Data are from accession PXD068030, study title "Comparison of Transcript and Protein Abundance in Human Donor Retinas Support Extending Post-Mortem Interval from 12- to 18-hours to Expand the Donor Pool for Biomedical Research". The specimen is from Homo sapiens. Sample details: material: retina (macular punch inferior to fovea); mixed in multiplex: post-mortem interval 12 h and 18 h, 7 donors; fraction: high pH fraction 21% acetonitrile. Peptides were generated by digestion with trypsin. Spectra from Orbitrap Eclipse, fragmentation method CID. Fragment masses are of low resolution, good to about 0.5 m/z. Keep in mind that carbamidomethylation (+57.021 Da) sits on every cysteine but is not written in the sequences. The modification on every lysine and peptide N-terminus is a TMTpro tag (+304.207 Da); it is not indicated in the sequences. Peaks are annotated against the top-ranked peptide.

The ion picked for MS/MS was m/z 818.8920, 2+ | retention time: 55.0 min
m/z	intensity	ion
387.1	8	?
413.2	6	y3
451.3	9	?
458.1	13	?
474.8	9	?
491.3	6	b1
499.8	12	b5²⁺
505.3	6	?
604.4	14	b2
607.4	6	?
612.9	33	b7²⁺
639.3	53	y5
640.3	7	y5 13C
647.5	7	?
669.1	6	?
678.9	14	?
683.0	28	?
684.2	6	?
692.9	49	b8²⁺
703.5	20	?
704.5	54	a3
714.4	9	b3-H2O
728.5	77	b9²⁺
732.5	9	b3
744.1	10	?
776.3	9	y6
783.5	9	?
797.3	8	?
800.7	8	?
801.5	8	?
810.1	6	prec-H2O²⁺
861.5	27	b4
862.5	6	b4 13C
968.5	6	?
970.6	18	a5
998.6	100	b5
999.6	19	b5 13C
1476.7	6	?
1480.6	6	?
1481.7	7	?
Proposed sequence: WIQEHPECAY - 99%
Molecular formula: C68[13C]7H106N16[15N]2O21S
Monoisotopic mass: 1635.7676 Da
Precursor error: +1.1 ppm
Matched intensity: 72%
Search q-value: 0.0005
From protein: Glycogen debranching enzyme (AGL, P35573)
Residues: 227-236
Organism: Homo sapiens
Measured neutral mass: 1635.769 Da
Termini: one end was not made by the enzyme
Order taken from the database: P6-E7